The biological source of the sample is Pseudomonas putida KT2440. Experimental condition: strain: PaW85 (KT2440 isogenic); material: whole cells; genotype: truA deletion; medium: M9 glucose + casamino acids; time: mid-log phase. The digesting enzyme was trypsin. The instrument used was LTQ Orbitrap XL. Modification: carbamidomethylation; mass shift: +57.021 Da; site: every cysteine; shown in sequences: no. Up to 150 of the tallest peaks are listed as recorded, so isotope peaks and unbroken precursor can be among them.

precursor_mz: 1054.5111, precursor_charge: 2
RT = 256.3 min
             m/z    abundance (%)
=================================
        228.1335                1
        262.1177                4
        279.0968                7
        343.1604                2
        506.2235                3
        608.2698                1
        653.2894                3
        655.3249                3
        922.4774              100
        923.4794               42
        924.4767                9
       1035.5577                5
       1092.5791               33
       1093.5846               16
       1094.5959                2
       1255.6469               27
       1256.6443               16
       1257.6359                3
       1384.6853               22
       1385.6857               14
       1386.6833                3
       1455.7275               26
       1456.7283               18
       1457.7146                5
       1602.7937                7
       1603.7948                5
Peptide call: YDLNFAEYGIPGLTFMTR - 99%
Modifications: none
Precursor error: -0.4 ppm
Intensity explained: 98%
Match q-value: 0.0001
From protein: Basic-amino-acid specific porin OprD (oprD, Q88NK1)
Position in protein: 332-349
Species: Pseudomonas putida
Observed mass: 2107.008 Da
Order not shown by the fragments: Y1-D2, L3-N4, P11-L13, T14-R18
Fragment annotation: 228.1335 int. LN | 262.1177 int. NF | 279.0968 b(2) | 343.1604 int. DLN | 506.2235 b(4) | 653.2894 b(5) | 655.3249 y(5) | 922.4774 y(8) | 923.4794 y(8) iso1 | 924.4767 y(8) iso2 | 1035.5577 y(9) | 1092.5791 y(10) | 1093.5846 y(10) iso1 | 1094.5959 y(10) iso2 | 1255.6469 y(11) | 1256.6443 y(11) iso1 | 1384.6853 y(12) | 1385.6857 y(12) iso1 | 1386.6833 y(12) iso2 | 1455.7275 y(13) | 1456.7283 y(13) iso1 | 1602.7937 y(14) | 1603.7948 y(14) iso1